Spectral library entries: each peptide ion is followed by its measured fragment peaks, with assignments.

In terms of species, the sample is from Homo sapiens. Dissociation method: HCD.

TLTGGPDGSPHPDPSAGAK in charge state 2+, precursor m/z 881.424
129.10	0.099 y1-H2O
130.09	0.051 y1-NH3
147.11	0.113 y1
187.14	0.404 a2
201.12	0.071 y2-NH3
215.14	0.287 b2
216.10	0.050 int(TGG)
218.15	0.040 y2
229.12	0.039
235.12	0.035 int(PH)
270.11	0.042 int(GPD)
275.17	0.172 y3
291.17	0.034
302.72	0.040
316.19	0.053 b3
317.15	0.049
346.21	0.066 y4
412.22	0.057 b5-H2O
428.18	0.070
430.23	0.043 b5
447.20	0.045 int(PHPD)
512.28	0.036 y6-H2O
530.29	1.000 y6
560.77	0.067 y12^2+
591.25	0.048 int(PDGSPH)
642.31	0.060 b7
645.32	0.048 y7
666.81	0.174 y14^2+
695.32	0.245 y15^2+
723.84	0.273 y16^2+
742.37	0.590 y8
750.34	0.048
765.35	0.102 y17-H2O^2+
768.35	0.062 b9-H2O
774.36	0.698 y17^2+
786.36	0.074 b9
803.33	0.049
806.34	0.049
817.46	0.047
830.90	0.056 y18^2+
859.91	0.041
860.35	0.039
863.41	0.051
872.42	0.266 p-H2O^2+
879.44	0.091 y9
917.37	0.057
931.49	0.068
976.49	0.513 y10
992.48	0.041 a11
1002.46	0.035 b11-H2O
1018.43	0.101
1020.48	0.243 b11
1063.52	0.070 y11
1120.54	0.275 y12
1133.58	0.037
1214.54	0.040 b13-H2O
1232.56	0.435 b13
1332.62	0.206 y14
1361.69	0.136
1389.64	0.092 y15
1446.67	0.182 y16
1487.67	0.040 b16
1547.71	0.177 y17
1615.73	0.038 b18
ID confidence: secure, 99%

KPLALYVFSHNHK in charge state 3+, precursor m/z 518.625
110.07	0.219 immonium H
120.08	0.676 immonium F
129.10	0.810 y1-H2O
130.09	0.134 y1-NH3
136.08	0.764 immonium Y
147.11	0.216 y1
167.06	0.134
183.15	0.420 int(PL-CO)
187.11	0.165
201.12	0.169
211.14	0.375 int(PL)
226.15	0.110 b2
252.11	0.165 int(HN)
266.16	0.126 y2-H2O
282.18	0.754 int(PLA)
284.17	0.204 y2
299.06	0.451
311.66	0.112 y5^2+
367.27	0.179
385.19	0.203 y6^2+
395.26	0.317 int(PLAL)
398.21	0.298 y3
410.28	0.106 b4
415.04	0.113
475.93	0.214 y12^3+
486.21	0.109 int(FSHN)
506.95	0.139
512.62	0.113 p-H2O^3+
512.95	0.187 p-NH3^3+
513.29	0.212 p-NH3^3+ M+1
516.25	0.103 y8^2+
523.36	0.617 b5
530.33	0.153
535.27	0.312 y4
558.33	0.225 int(PLALY)
572.80	0.107 y9^2+
604.29	0.156 y5-H2O
605.28	0.136 y5-NH3
608.32	0.298 y10^2+
622.30	0.682 y5
641.28	0.110
657.40	0.136 int(PLALYV)
664.86	0.228 y11^2+
669.40	0.127 b6-NH3
686.42	0.871 b6
688.34	0.130
689.34	0.205
690.37	0.102
704.37	0.125 b12^2+
704.87	0.223 y12-NH3^2+
713.39	0.669 y12^2+
731.33	0.185
751.35	0.153 y6-H2O
752.35	0.194 y6-NH3
769.37	1.000 y6
785.50	0.385 b7
809.44	0.103
850.43	0.112 y7-H2O
851.42	0.122 y7-NH3
868.45	0.395 y7
1014.49	0.109 y8-NH3
1031.51	0.417 y8
1144.58	0.158 y9
1215.63	0.214 y10
ID confidence: secure, 99%

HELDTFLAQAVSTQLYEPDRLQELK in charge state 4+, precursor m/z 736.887
215.14	0.120
227.18	0.049
230.11	0.046 int(TQ)
260.20	0.131 y2
267.11	0.046 b2
271.14	0.109 int(AQA)
284.16	0.046
313.19	0.076 int(LAQ)
343.20	0.083 int(TQL)
372.17	0.097 b6^2+
412.22	0.062
428.71	0.463 b7^2+
430.23	0.081 int(STQL)
464.23	0.480 b8^2+
495.22	0.059 b4
528.26	0.102 b9^2+
563.78	0.313 b10^2+
578.26	0.070 b5-H2O
596.27	0.228 b5
645.84	0.107 y10^2+
646.33	0.058
656.38	0.139
659.04	0.056
659.38	0.109
659.70	0.061
667.35	0.119
702.38	0.120 y11^2+
715.34	0.061 a6
725.32	0.210 b6-H2O
743.33	1.000 b6
766.41	0.116 y12^2+
786.47	0.061 y6
803.44	0.141
808.41	0.043
816.93	0.258 y13^2+
828.41	0.055
832.47	0.104
832.97	0.516
833.48	0.902
851.45	0.057 y14-H2O^2+
856.42	0.748 b7
860.45	0.977 y14^2+
890.02	0.074
909.99	0.805 y15^2+
916.53	0.121
927.46	0.349 b8
933.04	0.092
933.54	0.261
945.50	0.728 y16^2+
988.55	0.058
989.06	0.107
992.55	0.055
997.57	0.135
998.57	0.180 y8
1001.02	0.244 y17-NH3^2+
1009.54	0.385 y17^2+
1027.54	0.100
1045.05	0.280 y18^2+
1055.52	0.115 b9
1111.58	0.046
1112.61	0.055
1126.55	0.140 b10
1127.58	0.147
1290.68	0.117 y10
ID confidence: secure, 99%

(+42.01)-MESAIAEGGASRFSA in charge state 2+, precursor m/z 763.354
110.07	0.106
115.09	0.052
120.08	0.424 immonium F
129.10	0.498
136.08	0.189
141.10	0.087
143.12	0.046
146.06	0.062 a1
155.08	0.057
157.10	0.045
157.13	0.069 int(AI-CO)
159.08	0.056 y2-H2O
166.09	0.072
169.10	0.112
169.13	0.054
171.11	0.048
174.06	0.157 b1
177.09	0.135 y2
185.09	0.076
185.13	0.067 int(AI)
187.07	0.054 int(EG)
199.07	0.091
199.11	0.046
199.18	0.048
200.10	0.048
201.09	0.044 int(AE)
201.12	0.046
207.11	0.069 int(FS-CO)
213.16	0.053
216.10	0.053 int(GAS)
226.15	0.049
235.11	0.118 int(FS)
240.13	0.061
270.11	0.107
303.10	0.185 b2
324.16	0.050 y3
372.12	0.611 b3-H2O
390.13	0.174 b3
443.16	1.000 b4-H2O
461.17	0.641 b4
480.26	0.092 y4
567.29	0.141 y5
574.25	0.299 b5
576.28	0.044
611.29	0.049
638.33	0.085 y6
645.29	0.115 b6
685.31	0.043
695.35	0.197 y7
742.38	0.069
752.37	0.547 y8
815.89	0.048
841.45	0.046
863.39	0.111 y9-H2O
881.41	0.393 y9
905.97	0.045
906.47	0.081
952.45	0.777 y10
977.50	0.043
995.53	0.045
1065.53	0.325 y11
1202.54	0.175 b12
1223.60	0.052 y13
1349.61	0.056 b13
ID confidence: secure, 99%

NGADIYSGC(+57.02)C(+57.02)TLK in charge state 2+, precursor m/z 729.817
102.06	0.125
110.07	0.191
127.05	0.046
129.10	0.249 y1-H2O
130.09	0.104 y1-NH3
133.04	0.044 immonium C(cam)
136.08	0.198 immonium Y
143.12	0.125
144.08	0.102 a2
147.11	0.256 y1
171.11	0.131
172.07	0.511 b2
173.13	0.074
175.12	0.128
186.09	0.094
197.13	0.123
201.12	0.161
215.11	0.088 a3
225.10	0.076 b3-H2O
226.08	0.202 b3-NH3
232.14	0.128
243.11	0.406 b3
244.09	0.143 int(GAD)
244.16	0.186
260.20	0.128 y2
285.16	0.186
286.14	0.064
311.17	0.046
324.08	0.046
332.16	0.077
340.12	0.097 b4-H2O
341.11	0.242 b4-NH3
358.13	0.764 b4
360.16	0.051
360.20	0.126
361.24	0.048 y3
371.19	0.092
372.19	0.141
426.20	0.126
443.23	0.104
454.19	0.114 b5-NH3
471.23	0.047
473.28	0.107
521.27	0.123 y4
553.23	0.223
626.28	0.082
677.86	0.071
721.32	0.091 b7
736.34	0.080
738.33	0.282 y6
752.40	0.073
759.37	0.046
825.36	0.688 y7
827.35	0.104
846.42	0.158
865.39	0.086
975.46	0.223
976.45	0.080
988.42	1.000 y8
1101.51	0.261 y9
1104.51	0.179
1175.53	0.082
1216.53	0.388 y10
1289.57	0.090
ID confidence: probable, 90%

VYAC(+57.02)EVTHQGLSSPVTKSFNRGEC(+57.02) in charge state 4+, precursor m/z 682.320
120.08	0.021 immonium F
129.10	0.112
136.08	0.822 immonium Y
179.05	0.067 y1
201.12	0.031 int(VT)
207.11	0.053 int(YA-CO)
226.12	0.022
230.11	0.101
230.15	0.069 int(TK)
231.10	0.024
232.07	0.071 int(AC(+57.02))
235.11	0.032 int(YA)
235.14	0.818 a2
239.11	0.026 int(TH)
263.14	0.388 b2
270.11	0.022
290.08	0.031 y2-H2O
334.18	0.027 b3
361.12	0.072 int(AC(+57.02)E)
478.86	0.021
499.23	0.033 y8^2+
549.75	0.100 y9^2+
594.78	0.024
635.26	0.022 y5
647.81	0.120 y11^2+
657.80	0.024
668.98	0.022 y18^3+
672.84	0.025
691.32	0.064 y12^2+
698.28	0.027
702.00	0.072 y19^3+
734.84	0.095 y13^2+
739.02	0.022
745.02	0.065 y20^3+
745.35	0.111 y20^3+ M+1
763.02	0.053
769.37	0.027
782.32	0.069 y6
791.89	0.025
792.37	0.024
792.69	0.030
793.02	0.082
798.37	0.257 y21^3+
810.38	0.053
816.04	0.088
816.71	0.117
819.89	0.109 y15^2+
822.05	1.000 y22^3+
869.35	0.248 y7
870.71	0.026
871.06	0.055
871.35	0.026
875.41	0.064 y16-NH3^2+
876.40	0.304 y23^3+
883.92	0.139 y16^2+
884.41	0.071
952.46	0.124 y17^2+
997.44	0.086 y8
1002.98	0.167 y18^2+
1052.50	0.035 y19^2+
1098.49	0.137 y9
1117.03	0.073 y20^2+
1152.50	0.025
1294.60	0.035 y11
ID confidence: secure, 99%